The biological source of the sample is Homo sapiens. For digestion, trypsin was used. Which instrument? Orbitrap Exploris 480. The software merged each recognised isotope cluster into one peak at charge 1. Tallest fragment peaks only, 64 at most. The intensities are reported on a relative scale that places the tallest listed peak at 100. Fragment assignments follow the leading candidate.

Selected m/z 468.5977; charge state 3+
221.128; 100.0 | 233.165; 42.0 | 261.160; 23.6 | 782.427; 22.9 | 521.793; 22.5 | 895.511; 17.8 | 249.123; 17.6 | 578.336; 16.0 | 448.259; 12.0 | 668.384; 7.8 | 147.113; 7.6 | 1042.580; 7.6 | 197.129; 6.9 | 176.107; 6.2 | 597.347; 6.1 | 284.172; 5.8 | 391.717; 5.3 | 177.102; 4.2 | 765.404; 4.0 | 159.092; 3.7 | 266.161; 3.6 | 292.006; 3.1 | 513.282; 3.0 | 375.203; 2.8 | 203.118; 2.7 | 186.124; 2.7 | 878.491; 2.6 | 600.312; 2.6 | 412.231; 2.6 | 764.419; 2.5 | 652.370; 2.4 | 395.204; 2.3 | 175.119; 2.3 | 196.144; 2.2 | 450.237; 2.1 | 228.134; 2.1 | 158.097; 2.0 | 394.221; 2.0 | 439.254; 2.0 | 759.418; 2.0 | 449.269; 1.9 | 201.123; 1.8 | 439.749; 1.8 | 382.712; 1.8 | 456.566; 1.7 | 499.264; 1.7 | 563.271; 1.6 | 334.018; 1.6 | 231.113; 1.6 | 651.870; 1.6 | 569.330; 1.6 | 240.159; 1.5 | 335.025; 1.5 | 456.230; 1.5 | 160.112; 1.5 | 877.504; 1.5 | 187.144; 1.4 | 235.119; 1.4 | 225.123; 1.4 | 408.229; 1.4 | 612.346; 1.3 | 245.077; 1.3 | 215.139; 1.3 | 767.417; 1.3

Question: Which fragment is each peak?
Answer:
- y1, 147.113
- y2, 284.172
- y3, 412.231
- y4, 597.347
- y5, 668.384
- y6, 782.427
- y6^2+, 391.717
- y7, 895.511
- y7^2+, 448.259
- y8, 1042.580
- y8^2+, 521.793
- y9^2+, 578.336
- y10^2+, 651.870
- b2, 249.123
- y2-H2O, 266.161
- y3-H2O, 394.221
- y3-NH3, 395.204
- y6-NH3, 765.404
- y7-NH3, 878.491
- y7-NH3^2+, 439.749
- y8-NH3^2+, 513.282
- b2-H2O, 231.113
- a2, 221.128
- int LN, 228.134
- int FI-CO, 233.165
- int FI, 261.160
- int FLN, 375.203
- int FIF, 408.229
- int NAK(+57.02)Q, 499.264
- y10^2+ isotope, 652.370

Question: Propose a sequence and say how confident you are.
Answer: TFIFLNAK(+57.02)QHK, probability 0.90